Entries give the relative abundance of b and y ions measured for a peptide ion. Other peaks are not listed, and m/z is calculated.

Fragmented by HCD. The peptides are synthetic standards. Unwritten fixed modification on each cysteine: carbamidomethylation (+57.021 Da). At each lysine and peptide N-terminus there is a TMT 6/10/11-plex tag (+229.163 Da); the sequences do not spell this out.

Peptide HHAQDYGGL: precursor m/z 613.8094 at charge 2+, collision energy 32
[132.10,4] = y1+
[189.12,5] = y2+
[246.14,4] = y3+
[352.20,23] = b4++
[367.23,14] = b1+
[409.21,9] = y4+
[409.71,100] = b5++
[491.24,23] = b6++
[504.29,19] = b2+
[519.75,43] = b7++
[524.24,2] = y5+
[548.26,35] = b8++
[575.33,18] = b3+
[652.29,2] = y6+
[703.38,9] = b4+
[723.33,1] = y7+
[818.41,14] = b5+
[860.39,2] = y8+
[981.47,3] = b6+
[1038.50,1] = b7+

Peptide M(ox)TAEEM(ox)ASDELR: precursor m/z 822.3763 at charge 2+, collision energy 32
[175.12,54] = y1+
[288.20,100] = y2+
[377.21,25] = b1+
[417.25,100] = y3+
[478.25,8] = b2+
[532.27,10] = y4+
[549.29,10] = b3+
[619.30,9] = y5+
[678.33,17] = b4+
[690.34,16] = y6+
[807.38,20] = b5+
[837.38,9] = y7+
[954.41,5] = b6+
[966.42,9] = y8+
[1025.45,4] = b7+
[1095.46,5] = y9+
[1112.48,2] = b8+
[1166.50,29] = y10+
[1227.51,9] = b9+
[1267.55,14] = y11+
[1356.55,8] = b10+
[1469.63,3] = b11+

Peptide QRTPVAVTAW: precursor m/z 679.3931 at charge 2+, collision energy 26
[205.10,21] = y1+
[276.13,12] = y2+
[358.23,1] = b1+
[377.18,5] = y3+
[406.25,5] = b5++
[441.77,7] = b6++
[476.25,1] = y4+
[491.31,24] = b7++
[514.33,2] = b2+
[541.83,53] = b8++
[577.35,100] = b9++
[615.38,3] = b3+
[743.41,2] = y7+
[811.50,5] = b5+
[844.46,2] = y8+
[882.54,9] = b6+
[981.60,25] = b7+
[1000.56,2] = y9+
[1082.65,16] = b8+
[1153.69,15] = b9+

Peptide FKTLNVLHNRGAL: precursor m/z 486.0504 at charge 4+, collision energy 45
[132.10,4] = y1+
[334.19,6] = y6++
[367.75,18] = b2++
[377.24,5] = b1+
[416.26,4] = y4+
[418.28,44] = b3++
[474.82,43] = b4++
[530.30,24] = y5+
[531.84,100] = b5++
[581.37,9] = b6++
[637.92,1] = b7++
[667.36,40] = y6+
[780.45,9] = y7+
[835.54,2] = b3+
[879.52,2] = y8+
[905.55,6] = b12++
[993.56,2] = y9+
[1062.67,3] = b5+

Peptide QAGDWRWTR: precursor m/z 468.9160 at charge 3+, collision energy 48
[175.12,100] = y1+
[276.17,30] = y2+
[309.68,10] = y4++
[358.23,65] = b1+
[402.72,44] = y5++
[429.27,19] = b2+
[462.25,41] = y3+
[486.29,15] = b3+
[524.26,2] = y8++
[601.31,47] = b4+
[787.39,8] = b5+
[804.43,2] = y5+

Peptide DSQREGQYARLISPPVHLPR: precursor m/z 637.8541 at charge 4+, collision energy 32
[272.17,100] = y2+
[408.25,100] = y7++
[722.05,100] = b17+++
[735.41,100] = y19+++

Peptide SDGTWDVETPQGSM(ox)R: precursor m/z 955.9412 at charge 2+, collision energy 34
[175.12,24] = y1+
[317.20,18] = b1+
[432.23,100] = b2+
[489.25,12] = b3+
[590.30,24] = b4+
[691.32,12] = y6+
[776.38,12] = b5+
[792.37,12] = y7+
[891.40,100] = b6+
[990.47,24] = b7+
[1020.48,12] = y9+
[1119.52,29] = b8+
[1220.56,24] = b9+

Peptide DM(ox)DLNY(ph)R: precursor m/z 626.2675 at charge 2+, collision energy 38
[175.12,57] = y1+
[345.20,63] = b1+
[418.15,9] = y2+
[492.23,1] = b2+
[532.19,10] = y3+
[607.26,28] = b3+
[645.28,100] = y4+
[720.34,6] = b4+
[760.30,17] = y5+
[834.39,8] = b5+
[907.34,4] = y6+
[1077.42,4] = b6+

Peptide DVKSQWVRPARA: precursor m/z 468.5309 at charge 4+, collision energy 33
[207.63,6] = y4++
[335.21,2] = y6++
[345.20,21] = b1+
[401.27,29] = b3++
[414.25,58] = y4+
[428.25,2] = y7++
[444.78,29] = b4++
[476.62,6] = y10+++
[486.63,21] = b8+++
[508.81,100] = b5++
[509.64,40] = y11+++
[535.80,4] = y9++
[542.66,19] = b10+++
[601.85,29] = b6++
[651.38,8] = b7++

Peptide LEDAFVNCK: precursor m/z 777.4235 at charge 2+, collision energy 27
[343.25,37] = b1+
[376.28,19] = y1+
[472.30,33] = b2+
[536.31,17] = y2+
[587.32,100] = b3+
[650.35,35] = y3+
[658.36,20] = b4+
[749.42,19] = y4+
[805.43,20] = b5+
[896.49,11] = y5+
[904.50,13] = b6+
[967.52,38] = y6+
[1018.54,5] = b7+
[1082.55,9] = y7+
[1178.57,3] = b8+
[1211.59,9] = y8+

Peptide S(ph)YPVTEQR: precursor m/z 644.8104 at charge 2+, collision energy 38
[175.12,100] = y1+
[303.18,79] = y2+
[397.17,22] = b1+
[560.23,8] = b2+
[729.39,43] = y6+
[756.35,7] = b4+
[892.45,23] = y7+